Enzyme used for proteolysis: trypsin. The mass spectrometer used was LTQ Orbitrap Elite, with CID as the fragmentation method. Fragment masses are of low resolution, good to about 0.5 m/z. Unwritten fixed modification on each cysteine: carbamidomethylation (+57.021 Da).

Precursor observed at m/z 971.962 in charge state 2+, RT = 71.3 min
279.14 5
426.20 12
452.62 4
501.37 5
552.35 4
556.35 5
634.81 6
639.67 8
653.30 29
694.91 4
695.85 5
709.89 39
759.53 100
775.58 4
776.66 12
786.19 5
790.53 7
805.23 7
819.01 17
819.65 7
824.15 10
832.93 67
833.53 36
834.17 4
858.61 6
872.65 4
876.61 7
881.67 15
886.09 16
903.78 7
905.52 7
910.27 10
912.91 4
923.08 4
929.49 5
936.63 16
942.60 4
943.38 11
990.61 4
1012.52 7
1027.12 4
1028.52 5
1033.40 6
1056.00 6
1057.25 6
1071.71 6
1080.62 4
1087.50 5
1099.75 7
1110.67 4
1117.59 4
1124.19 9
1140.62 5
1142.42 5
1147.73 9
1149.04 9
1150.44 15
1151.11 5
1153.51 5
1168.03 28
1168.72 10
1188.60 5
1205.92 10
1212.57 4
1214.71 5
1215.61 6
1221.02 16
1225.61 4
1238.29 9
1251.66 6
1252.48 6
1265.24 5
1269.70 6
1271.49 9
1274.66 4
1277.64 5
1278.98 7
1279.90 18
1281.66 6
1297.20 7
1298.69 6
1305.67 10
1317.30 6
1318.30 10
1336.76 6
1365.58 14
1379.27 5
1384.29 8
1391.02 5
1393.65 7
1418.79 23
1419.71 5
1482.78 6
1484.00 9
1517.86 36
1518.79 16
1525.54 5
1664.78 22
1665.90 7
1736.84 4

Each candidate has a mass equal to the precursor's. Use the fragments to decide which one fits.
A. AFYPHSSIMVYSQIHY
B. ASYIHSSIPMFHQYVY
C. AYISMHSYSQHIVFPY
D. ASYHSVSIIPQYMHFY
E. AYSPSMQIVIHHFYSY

C

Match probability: 99%
Fragment ions: 759.53 b13²⁺; 832.93 b14²⁺; 709.89 b12²⁺; 1517.86 b13; 653.30 b11²⁺; 1418.79 b12; 1664.78 b14; 1518.79 b13 iso1; 936.63 y15²⁺; 881.67 b15²⁺; 1150.44 b10-H2O; 426.20 y3; 1168.72 b10; 1305.67 b11; 1012.52 a9; 1665.90 b14 iso1; 790.53 b7; 279.14 y2; 1140.62 a10; 1277.64 a11; 1419.71 b12 iso1; 1153.51 y9; 775.58 y6; 990.61 y8